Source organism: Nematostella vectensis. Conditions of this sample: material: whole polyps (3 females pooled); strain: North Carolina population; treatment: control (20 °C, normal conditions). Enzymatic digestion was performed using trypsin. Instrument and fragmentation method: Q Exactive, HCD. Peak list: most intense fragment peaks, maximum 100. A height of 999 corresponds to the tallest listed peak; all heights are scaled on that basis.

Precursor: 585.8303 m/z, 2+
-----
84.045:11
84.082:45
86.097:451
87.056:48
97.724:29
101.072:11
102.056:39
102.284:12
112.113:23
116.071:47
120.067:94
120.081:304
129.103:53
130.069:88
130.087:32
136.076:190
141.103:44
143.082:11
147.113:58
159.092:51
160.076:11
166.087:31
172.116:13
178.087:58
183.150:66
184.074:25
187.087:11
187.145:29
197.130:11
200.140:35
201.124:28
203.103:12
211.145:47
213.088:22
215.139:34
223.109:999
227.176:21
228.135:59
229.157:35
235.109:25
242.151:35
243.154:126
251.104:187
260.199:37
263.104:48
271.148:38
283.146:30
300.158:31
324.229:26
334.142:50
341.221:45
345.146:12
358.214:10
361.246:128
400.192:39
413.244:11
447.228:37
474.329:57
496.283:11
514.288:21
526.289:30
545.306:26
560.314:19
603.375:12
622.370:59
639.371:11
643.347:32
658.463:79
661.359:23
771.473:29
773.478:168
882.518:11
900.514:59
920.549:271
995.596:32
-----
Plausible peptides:
* SYFDALITLK [near certain, 99%]
Molecular formula: C56H87N11O16 | Monoisotopic mass: 1169.6332 Da | Share of listed intensity explained: 65% | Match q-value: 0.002 | Protein: Gelsolin-like domain-containing protein (NEMVEDRAFT_v1g98719, A7RZ87) | Position in protein: 144-153 | Taxon: Nematostella vectensis | Observed mass: 1169.646 Da | Residues the ladder does not order: S1-Y2, D4-L6
Fragment ions:
84.082 → imm(K-NH3)
86.097 → imm(L/I)
120.081 → imm(F)
129.103 → y1-H2O
130.087 → y1-NH3
136.076 → imm(Y)
147.113 → y1
187.145 → internal IT-CO
197.130 → internal IT-H2O
215.139 → internal IT
223.109 → a2
227.176 → internal LI
235.109 → internal FD-CO
251.104 → b2
260.199 → y2
263.104 → internal FD
300.158 → internal DAL
334.142 → internal FDA
361.246 → y3
413.244 → internal DALI
447.228 → internal FDAL
474.329 → y4
773.478 → y7
920.549 → y8